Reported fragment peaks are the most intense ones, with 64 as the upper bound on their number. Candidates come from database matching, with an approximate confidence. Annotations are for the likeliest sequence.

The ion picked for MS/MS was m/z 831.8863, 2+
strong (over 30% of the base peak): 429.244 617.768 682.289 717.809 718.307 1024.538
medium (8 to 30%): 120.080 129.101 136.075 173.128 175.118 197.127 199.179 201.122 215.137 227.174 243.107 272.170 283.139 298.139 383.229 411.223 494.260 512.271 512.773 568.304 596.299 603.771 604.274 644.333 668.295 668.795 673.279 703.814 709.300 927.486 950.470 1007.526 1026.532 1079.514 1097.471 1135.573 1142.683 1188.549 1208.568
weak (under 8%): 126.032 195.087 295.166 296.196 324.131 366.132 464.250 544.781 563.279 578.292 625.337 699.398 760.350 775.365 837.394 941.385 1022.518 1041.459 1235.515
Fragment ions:
ion	m/z
b5	563.279
b8 +SC[Carbamidomethyl]M	941.385
b10 +VG	1097.471
b11^2 +H	617.768
b12^2 +E	682.289
b13^2 +A	717.809
y4-H2O	411.223
b3-NH3	298.139
b12-H2O^2	673.279
b13-NH3^2	709.300
internal GHE	324.131
F immonium	120.080
b13^2 iso1	718.307
Call: KGETFSC[Carbamidomethyl]MVGHEALP
Posterior probability: 0.80
Runners-up: something else, probability 0.20

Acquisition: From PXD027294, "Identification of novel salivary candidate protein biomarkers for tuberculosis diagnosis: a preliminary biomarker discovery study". Species of origin: Homo sapiens. Sample conditions: material: saliva. Enzyme used for proteolysis: trypsin. The instrument in this experiment was Q Exactive; ions were fragmented by HCD.